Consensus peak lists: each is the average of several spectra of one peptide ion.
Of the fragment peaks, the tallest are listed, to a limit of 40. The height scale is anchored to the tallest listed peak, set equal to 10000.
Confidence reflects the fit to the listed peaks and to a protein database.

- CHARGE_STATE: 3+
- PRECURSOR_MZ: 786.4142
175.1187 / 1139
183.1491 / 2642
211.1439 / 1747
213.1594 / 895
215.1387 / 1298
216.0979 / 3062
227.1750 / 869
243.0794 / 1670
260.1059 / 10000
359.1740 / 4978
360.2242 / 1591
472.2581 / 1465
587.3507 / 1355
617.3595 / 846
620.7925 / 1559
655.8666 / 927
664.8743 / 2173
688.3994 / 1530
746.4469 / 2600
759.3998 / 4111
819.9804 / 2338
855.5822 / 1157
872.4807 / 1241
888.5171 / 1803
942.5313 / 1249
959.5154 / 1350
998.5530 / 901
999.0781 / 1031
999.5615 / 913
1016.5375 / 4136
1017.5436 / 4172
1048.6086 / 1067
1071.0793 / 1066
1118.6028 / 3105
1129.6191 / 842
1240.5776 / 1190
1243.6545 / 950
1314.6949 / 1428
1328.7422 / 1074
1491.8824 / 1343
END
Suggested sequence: SQSSN[Deamidated]DVFPTAMHVAALLALRK
Conf.: 60%
Interpreted peaks:
b2: 216.0979
y14(2+): 746.4469
y15(2+): 819.9804
y8: 855.5822
y14: 1491.8824

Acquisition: The biological material was derived from Escherichia coli. These are HCD spectra.